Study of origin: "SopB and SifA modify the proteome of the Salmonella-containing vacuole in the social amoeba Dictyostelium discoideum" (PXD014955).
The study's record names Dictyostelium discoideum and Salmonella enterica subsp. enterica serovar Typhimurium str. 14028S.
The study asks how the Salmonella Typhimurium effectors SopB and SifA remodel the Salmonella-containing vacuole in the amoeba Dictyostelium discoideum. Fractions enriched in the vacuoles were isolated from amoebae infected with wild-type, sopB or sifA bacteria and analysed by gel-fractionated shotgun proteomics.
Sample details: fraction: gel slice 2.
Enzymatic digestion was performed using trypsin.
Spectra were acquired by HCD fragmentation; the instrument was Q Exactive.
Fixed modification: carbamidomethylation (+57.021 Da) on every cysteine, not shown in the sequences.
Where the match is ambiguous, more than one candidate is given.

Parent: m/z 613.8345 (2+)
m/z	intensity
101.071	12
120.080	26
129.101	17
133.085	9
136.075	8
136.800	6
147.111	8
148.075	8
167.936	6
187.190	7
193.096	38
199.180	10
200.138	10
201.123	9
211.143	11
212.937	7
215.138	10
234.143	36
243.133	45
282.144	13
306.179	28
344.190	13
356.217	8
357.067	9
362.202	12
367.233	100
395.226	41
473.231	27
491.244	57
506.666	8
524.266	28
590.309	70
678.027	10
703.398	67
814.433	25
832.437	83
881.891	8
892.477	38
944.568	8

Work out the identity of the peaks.
mz,ion
367.233,a_4+
832.437,y_7+
590.309,y_5+
703.398,y_6+
491.244,y_4+
243.133,internal IE
395.226,b_4+
234.143,y_2+
524.266,b_5+
473.231,y_4-H2O+
814.433,y_7-H2O+
129.101,y_1-H2O+
344.190,y_3-H2O+
282.144,b_3+
362.202,y_3+
101.071,immonium Q
215.138,internal IE-CO
356.217,internal LIE
147.111,y_1+

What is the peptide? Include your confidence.
[Gln->pyro-Glu]-QGLIELVEQSK, 0.99

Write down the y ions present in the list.
y1, y2, y3, y4, y5, y6 and y7.

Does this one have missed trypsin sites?
None present.

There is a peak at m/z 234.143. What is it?
Peak at m/z 234.143, assigned y_2+: the last 2 residues (SK), charge 1+.